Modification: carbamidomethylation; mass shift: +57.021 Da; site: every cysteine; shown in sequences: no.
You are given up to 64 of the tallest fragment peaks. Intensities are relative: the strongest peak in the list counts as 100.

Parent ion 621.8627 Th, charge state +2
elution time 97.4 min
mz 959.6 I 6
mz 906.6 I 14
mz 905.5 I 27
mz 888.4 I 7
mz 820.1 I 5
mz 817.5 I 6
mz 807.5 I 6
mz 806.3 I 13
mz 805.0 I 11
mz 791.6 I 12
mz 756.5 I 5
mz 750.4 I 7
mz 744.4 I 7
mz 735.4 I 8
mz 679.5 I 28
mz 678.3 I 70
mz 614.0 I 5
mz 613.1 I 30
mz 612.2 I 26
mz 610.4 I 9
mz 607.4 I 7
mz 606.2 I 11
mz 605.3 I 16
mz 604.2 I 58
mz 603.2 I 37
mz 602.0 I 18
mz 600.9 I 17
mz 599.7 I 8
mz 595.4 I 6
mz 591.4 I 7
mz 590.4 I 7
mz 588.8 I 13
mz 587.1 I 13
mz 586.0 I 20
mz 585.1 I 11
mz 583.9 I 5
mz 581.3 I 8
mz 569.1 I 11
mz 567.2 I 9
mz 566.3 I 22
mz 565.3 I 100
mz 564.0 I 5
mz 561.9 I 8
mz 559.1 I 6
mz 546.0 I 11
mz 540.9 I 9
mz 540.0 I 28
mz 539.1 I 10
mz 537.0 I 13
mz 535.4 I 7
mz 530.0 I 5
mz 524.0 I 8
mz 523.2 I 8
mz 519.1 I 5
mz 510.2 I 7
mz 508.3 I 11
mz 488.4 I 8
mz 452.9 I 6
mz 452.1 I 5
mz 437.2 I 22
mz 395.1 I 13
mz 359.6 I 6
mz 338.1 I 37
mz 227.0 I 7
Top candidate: [Gln->pyro-Glu]-QLLNILGAVYR
ID confidence: almost certain
Next best: nothing close
Modified residues: cyclisation to pyroglutamate on the N-terminus
Elemental formula: C58H95N15O15
Intensity explained: 37%
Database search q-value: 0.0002
Measured neutral mass: 1241.711 Da
Order not shown by the fragments: Q1-N4, Y10-R11
Fragment matches: y5 = 565.3 | y6 = 678.3 | y2 = 338.1 | precursor-H2O 2+ = 613.1 | y6 iso1 = 679.5 | y8 or b9 = 905.5 | y3 = 437.2 | b8 = 806.3 | y4 = 508.3 | b7 = 735.4 | b8 iso1 = 807.5 | b4 = 452.1

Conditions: The enzyme used for digestion was trypsin. Fragmented using CID. Fragment m/z values are accurate only to about 0.5.